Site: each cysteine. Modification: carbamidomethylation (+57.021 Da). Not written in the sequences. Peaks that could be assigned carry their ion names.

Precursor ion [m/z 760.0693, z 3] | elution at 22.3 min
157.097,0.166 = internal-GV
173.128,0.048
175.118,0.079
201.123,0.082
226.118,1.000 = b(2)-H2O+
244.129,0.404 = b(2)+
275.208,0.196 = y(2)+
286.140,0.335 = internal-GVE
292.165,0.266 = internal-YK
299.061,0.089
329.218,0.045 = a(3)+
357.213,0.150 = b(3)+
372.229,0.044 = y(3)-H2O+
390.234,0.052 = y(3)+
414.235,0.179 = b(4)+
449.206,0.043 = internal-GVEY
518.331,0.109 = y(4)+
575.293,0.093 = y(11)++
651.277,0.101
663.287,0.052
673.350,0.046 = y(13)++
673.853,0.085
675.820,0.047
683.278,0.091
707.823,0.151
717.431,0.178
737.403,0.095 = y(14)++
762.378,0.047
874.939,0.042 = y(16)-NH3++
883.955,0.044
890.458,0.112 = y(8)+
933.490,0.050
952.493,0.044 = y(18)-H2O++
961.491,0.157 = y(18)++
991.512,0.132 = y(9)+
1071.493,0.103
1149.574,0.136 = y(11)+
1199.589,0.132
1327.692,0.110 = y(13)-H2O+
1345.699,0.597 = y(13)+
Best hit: [Carbamyl]-SLIGVEYKPVSATGAEDKDKK, secure
Elemental formula: C99H164N26O35
Mass error: +0.4 ppm
Bonds covered: 11 of 20
Protein: Bifunctional glutamate/proline--tRNA ligase (EPRS1, P07814)
Location: 944-964
Species: Homo sapiens
Measured neutral mass: 2277.186 Da
Order taken from the database: S1-L2, V5-Y7, P9-V10, S11-A12, G14-D17

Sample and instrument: The material is from Homo sapiens. Sample conditions: material: lung tissue; clinical group: lung squamous cell carcinoma tumor; method: label-free LC-MS/MS, Q Exactive, basic reversed-phase fractionation; fraction: bRPLC fraction 04. Digestion protease: trypsin. Method used for fragmentation: HCD.